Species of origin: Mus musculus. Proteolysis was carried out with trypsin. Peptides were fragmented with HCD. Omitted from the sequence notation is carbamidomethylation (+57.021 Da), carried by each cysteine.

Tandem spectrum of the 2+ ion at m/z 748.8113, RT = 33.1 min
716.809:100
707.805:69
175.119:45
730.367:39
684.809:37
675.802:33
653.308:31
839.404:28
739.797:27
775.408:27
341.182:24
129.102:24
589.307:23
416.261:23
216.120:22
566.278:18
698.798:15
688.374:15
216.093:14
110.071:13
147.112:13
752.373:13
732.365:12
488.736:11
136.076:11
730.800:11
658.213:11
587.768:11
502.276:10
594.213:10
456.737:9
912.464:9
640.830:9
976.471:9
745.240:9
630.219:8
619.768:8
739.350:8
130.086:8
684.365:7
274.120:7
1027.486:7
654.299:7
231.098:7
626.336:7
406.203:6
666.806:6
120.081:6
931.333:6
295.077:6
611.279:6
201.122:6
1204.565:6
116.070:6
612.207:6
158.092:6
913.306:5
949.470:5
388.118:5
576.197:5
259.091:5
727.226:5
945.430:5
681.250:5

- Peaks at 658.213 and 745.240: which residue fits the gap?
  Observed 87.027, residue mass 87.032, matched to serine (S).

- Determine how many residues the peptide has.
  12 residues in total.

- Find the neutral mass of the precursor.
  1495.608 Da. Working: subtract the proton mass 1.00728 from the m/z, then multiply by 2.

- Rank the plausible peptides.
  EEM[+15.9949]DHSVSPFM[+15.9949]R
Confidence: 99%
Lower-ranked matches: nothing close

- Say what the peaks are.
  * 110.071 = Imm-H
* 120.081 = Imm-F
* 158.092 = y1-NH3
* 175.119 = y1
* 231.098 = a2
* 259.091 = b2
* 388.118 = b3-H2O
* 456.737 = y8-CH4SO 2+
* 488.736 = y8 2+
* 502.276 = y4-CH4SO
* 566.278 = y4
* 587.768 = y10-CH4SO 2+
* 589.307 = y5-CH4SO
* 594.213 = b5-CH4SO
* 619.768 = y10 2+
* 630.219 = a5
* 653.308 = y5
* 658.213 = b5
* 681.250 = b6-CH4SO
* 688.374 = y6-CH4SO
* 716.809 = p-CH4SO 2+
* 727.226 = b6-H2O
* 739.797 = p-H2O 2+
* 745.240 = b6
* 752.373 = y6
* 775.408 = y7-CH4SO
* 839.404 = y7
* 912.464 = y8-CH4SO
* 931.333 = b8
* 976.471 = y8

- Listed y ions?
  y1, y4, y5, y6, y7, y8 and y10.

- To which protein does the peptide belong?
  Sulfotransferase 1 family member D1 (Sult1d1, Q3UZZ6), residues 246 to 257.

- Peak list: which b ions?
  b2, b5, b6 and b8.

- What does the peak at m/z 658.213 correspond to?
  The peak at m/z 658.213 comes from b5, that is, the first 5 residues (EEMDH), charge 1+.